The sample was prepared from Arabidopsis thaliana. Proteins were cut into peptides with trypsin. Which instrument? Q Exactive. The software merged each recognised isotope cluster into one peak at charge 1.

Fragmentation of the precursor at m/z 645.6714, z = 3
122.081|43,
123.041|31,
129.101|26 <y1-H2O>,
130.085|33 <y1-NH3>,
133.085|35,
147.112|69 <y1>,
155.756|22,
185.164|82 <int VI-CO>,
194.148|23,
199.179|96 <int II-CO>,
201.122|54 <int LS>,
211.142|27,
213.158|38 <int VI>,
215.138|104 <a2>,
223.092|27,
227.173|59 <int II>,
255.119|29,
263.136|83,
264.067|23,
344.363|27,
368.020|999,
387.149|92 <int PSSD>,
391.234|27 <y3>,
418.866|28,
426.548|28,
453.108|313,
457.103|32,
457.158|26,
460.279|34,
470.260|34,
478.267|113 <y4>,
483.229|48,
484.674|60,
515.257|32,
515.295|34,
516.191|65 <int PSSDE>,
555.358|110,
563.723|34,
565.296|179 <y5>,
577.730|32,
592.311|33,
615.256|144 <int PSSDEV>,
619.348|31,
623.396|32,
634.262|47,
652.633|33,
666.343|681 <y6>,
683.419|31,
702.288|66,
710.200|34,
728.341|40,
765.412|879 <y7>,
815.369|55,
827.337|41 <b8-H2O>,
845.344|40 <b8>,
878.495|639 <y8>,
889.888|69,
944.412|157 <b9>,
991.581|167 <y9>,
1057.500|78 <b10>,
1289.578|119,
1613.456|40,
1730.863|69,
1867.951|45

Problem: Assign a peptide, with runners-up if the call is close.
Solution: ELSPSSDEVIIVTSSLMK
How sure: high, 99%

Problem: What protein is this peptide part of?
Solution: Coatomer subunit gamma (At4g34450, Q0WW26), residues 96 to 113.